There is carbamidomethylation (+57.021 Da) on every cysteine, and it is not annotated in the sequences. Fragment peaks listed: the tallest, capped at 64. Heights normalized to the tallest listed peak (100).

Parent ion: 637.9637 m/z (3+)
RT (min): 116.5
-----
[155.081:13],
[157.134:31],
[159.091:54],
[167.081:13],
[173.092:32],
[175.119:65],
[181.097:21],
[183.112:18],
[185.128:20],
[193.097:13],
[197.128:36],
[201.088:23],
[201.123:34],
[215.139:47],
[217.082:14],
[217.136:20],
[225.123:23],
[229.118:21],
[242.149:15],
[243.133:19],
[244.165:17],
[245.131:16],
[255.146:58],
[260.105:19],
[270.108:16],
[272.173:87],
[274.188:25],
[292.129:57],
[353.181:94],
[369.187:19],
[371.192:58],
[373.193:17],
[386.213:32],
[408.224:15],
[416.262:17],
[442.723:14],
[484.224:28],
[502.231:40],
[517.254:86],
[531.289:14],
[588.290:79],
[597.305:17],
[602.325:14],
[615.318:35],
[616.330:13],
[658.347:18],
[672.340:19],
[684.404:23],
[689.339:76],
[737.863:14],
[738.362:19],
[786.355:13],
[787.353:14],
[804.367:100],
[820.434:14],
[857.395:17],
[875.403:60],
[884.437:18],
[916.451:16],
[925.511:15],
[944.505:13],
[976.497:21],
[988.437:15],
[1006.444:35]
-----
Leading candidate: ELQMIYQMADTAMNPR (near certain, 99%)
Mods: none
Precursor mass error: +0.2 ppm
Taxon: Ruegeria pomeroyi
Observed mass: 1910.869 Da
Residues the ladder does not order: E1-L2, Y6-Q7
Annotation:
- int. TA-H2O, 155.081
- int. TA, 173.092
- y1, 175.119
- a2, 215.139
- int. DT, 217.082
- int. MI-CO, 217.136
- b2-H2O, 225.123
- int. LQ, 242.149
- b2, 243.133
- int. MI, 245.131
- y2-NH3, 255.146
- int. QM, 260.105
- y2, 272.173
- int. YQ, 292.129
- b3-H2O, 353.181
- y3-NH3, 369.187
- b3, 371.192
- int. LQM, 373.193
- y3, 386.213
- b4-H2O, 484.224
- b4, 502.231
- y4, 517.254
- y5, 588.290
- b5-H2O, 597.305
- b5, 615.318
- y6, 689.339
- y7-H2O, 786.355
- y7-H2O M+1, 787.353
- y7, 804.367
- y8-H2O, 857.395
- y8, 875.403
- y9-H2O, 988.437
- y9, 1006.444

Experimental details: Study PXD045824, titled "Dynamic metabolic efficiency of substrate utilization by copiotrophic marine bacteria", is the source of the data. The study covers Alteromonas macleodii and Ruegeria pomeroyi DSS-3. The sample was digested using trypsin. The experiment used Orbitrap Fusion as its mass spectrometer.